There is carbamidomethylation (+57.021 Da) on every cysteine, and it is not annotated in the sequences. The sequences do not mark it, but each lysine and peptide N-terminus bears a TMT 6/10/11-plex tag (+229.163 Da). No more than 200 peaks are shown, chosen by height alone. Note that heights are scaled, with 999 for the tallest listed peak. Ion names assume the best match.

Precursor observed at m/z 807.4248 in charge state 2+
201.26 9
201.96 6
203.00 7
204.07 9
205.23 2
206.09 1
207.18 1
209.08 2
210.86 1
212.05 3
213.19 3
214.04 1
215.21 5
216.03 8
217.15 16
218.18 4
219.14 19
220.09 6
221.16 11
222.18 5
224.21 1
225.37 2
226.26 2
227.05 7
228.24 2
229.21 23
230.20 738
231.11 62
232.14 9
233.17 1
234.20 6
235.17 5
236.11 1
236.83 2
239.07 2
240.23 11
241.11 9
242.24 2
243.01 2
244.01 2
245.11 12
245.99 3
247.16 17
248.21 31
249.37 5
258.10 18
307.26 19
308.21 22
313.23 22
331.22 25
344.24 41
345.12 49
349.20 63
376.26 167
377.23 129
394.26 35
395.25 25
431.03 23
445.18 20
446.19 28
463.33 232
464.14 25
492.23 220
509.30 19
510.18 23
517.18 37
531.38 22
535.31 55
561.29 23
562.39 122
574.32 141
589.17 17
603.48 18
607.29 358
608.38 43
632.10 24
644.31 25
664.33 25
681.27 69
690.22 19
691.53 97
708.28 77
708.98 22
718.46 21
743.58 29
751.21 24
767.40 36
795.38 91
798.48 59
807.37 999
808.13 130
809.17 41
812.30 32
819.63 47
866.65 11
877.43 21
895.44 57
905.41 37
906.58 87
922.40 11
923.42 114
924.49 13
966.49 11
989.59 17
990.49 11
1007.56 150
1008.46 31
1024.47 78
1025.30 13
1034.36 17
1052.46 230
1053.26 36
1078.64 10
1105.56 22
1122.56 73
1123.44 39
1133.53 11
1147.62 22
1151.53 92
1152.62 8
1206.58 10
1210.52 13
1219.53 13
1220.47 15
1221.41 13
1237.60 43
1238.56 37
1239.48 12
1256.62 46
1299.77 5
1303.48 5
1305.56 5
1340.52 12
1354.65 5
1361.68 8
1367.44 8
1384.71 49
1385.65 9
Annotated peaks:
607.29 → b3
463.33 → y2
1052.46 → b7
492.23 → b2
376.26 → y1
1007.56 → y7
377.23 → b1
562.39 → y3
923.42 → b6
691.53 → y4
1151.53 → b8
795.38 → b5
906.58 → y6
1024.47 → a7
708.28 → b4
1122.56 → y8
349.20 → a1
798.48 → p-H2O++
895.44 → a6
1237.60 → y9
608.38 → b3 isotope
1123.44 → y8 isotope
1238.56 → b9
905.41 → b6-H2O
767.40 → a5
1008.46 → y7 isotope
446.19 → y2-NH3
464.14 → y2 isotope
1105.56 → y8-NH3
989.59 → y7-H2O
1034.36 → b7-H2O
924.49 → b6 isotope
1239.48 → b9 isotope
1152.62 → b8 isotope
Interpretation: FDDTSQEVSK - confident, 99%
PTMs: only the fixed ones
Molecular formula: C64[13C]8H114N14[15N]2O25
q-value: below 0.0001
From protein: Uveal autoantigen with coiled-coil domains and ankyrin repeats (Uaca, Q8CGB3)
Residues: 892-901
Protein's organism: Mus musculus
Precursor neutral mass: 1612.835 Da
Residues whose order the peaks leave open: none

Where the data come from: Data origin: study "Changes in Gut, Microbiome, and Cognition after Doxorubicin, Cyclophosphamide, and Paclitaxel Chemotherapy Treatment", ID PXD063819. Species: Mus musculus. Enzyme: trypsin. The measurements were made on Orbitrap Eclipse. MS2 resolution: low (0.5 m/z tolerance).